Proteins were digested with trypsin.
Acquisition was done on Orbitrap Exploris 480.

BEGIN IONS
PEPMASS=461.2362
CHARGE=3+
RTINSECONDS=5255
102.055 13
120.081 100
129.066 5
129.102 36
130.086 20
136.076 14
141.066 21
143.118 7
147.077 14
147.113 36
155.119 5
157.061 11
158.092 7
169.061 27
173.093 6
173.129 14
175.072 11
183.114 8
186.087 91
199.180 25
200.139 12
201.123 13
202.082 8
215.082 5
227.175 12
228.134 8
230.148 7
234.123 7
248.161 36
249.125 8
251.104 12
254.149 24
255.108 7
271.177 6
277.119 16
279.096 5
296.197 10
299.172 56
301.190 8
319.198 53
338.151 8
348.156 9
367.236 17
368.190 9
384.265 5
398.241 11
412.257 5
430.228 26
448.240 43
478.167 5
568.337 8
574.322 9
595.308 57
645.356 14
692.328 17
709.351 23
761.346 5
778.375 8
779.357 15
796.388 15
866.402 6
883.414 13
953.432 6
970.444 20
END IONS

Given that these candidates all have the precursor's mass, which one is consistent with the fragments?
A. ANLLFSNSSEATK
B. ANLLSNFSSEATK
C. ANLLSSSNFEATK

Candidate C. In terms of matched b and y ions, the counts are 8 for A, 9 for B and 12 for C.

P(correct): 99%
Fragment matches: 147.113 (y1), 248.161 (y2), 319.198 (y3), 448.240 (y4), 595.308 (y5), 709.351 (y6), 796.388 (y7), 883.414 (y8), 970.444 (y9), 186.087 (b2), 299.172 (b3), 412.257 (b4), 129.102 (y1-H2O), 130.086 (y1-NH3), 230.148 (y2-H2O), 301.190 (y3-H2O), 430.228 (y4-H2O), 692.328 (y6-NH3), 778.375 (y7-H2O), 779.357 (y7-NH3), 169.061 (b2-NH3), 158.092 (a2), 271.177 (a3), 147.077 (int SS-CO), 157.061 (int SS-H2O), 173.093 (int AT), 173.129 (int LS-CO), 175.072 (int SS), 183.114 (int LS-H2O), 199.180 (int LL-CO), 200.139 (int NL-CO), 201.123 (int LS), 202.082 (int SN), 227.175 (int LL), 228.134 (int NL), 249.125 (int FE-CO), 277.119 (int FE), 348.156 (int FEA), 102.055 (E immonium), 120.081 (F immonium)